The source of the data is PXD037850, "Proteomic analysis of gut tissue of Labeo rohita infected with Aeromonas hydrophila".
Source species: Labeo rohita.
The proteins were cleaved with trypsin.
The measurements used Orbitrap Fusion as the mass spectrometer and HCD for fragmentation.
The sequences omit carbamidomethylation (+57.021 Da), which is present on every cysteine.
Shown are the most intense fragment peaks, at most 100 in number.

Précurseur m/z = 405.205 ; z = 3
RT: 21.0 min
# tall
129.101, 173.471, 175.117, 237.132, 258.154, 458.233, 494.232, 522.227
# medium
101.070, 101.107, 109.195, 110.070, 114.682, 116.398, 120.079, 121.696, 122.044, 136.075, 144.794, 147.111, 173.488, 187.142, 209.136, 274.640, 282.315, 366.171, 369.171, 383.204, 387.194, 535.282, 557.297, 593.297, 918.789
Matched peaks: {"458.233": "y(4)-CH4SO", "494.232": "b(4)", "522.227": "y(4)", "237.132": "b(2)", "175.117": "y(1)", "258.154": "y(2)-CH4SO", "593.297": "b(5)", "110.070": "immonium H", "366.171": "b(3)", "557.297": "y(5)-CH4SO", "387.194": "y(3)-CH4SO", "209.136": "a(2)", "101.070": "immonium Q"}
Likeliest peptide: VHEQVVAEM[Oxidation]R [confident]
Chemical formula: C50H84N16O17S; Calculated monoisotopic mass: 1212.5921 Da; Share of listed intensity explained: 53%; Backbone bonds with an ion: 6 of 9; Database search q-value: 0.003; Observed mass: 1212.593 Da; Stretches of unproven order: V1-H2, A7-M9